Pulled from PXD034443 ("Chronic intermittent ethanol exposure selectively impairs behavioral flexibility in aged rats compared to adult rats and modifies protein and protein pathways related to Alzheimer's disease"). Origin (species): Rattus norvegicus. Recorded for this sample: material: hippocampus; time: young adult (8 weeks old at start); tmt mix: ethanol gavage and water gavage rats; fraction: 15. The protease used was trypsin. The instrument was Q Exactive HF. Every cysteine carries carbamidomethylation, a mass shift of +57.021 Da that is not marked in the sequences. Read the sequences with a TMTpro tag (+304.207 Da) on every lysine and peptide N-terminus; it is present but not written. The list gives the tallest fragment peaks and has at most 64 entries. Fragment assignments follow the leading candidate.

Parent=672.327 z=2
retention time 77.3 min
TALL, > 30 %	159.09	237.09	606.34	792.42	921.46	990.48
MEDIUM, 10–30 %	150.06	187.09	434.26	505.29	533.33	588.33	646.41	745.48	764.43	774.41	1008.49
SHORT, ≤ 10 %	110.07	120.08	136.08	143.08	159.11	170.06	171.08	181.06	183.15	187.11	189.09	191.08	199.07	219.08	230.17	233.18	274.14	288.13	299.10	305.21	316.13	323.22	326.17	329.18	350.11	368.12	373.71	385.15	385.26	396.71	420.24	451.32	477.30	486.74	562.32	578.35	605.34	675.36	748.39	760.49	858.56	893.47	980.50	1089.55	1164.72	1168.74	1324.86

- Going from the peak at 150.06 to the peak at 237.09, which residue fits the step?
  Between the peaks lies a gap of 87.03, matching serine (S), for which the residue mass is 87.03.

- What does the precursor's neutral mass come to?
  Result 1342.639 Da; calc: (m/z − 1.00728) × 2.

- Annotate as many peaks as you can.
  150.06 y1+, 237.09 y2+, 434.26 b1+, 505.29 b2+, 606.34 b3+, 792.42 b4+, 921.46 b5+, 1008.49 b6+, 219.08 y2-H2O+, 588.33 b3-H2O+, 774.41 b4-H2O+, 990.48 b6-H2O+, 1089.55 b7-H2O+, 477.30 a2+, 578.35 a3+, 764.43 a4+, 893.47 a5+, 980.50 a6+, 159.11 internal SV-CO, 187.11 internal SV, 274.14 internal SVS, 288.13 internal TW, 316.13 internal WE, 159.09 imm(W), 305.21 tag ion

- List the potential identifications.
  1) EATWESVSM: 0.99

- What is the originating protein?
  ATP-dependent 6-phosphofructokinase, muscle type (Pfkm, P47858), residues 67 to 75.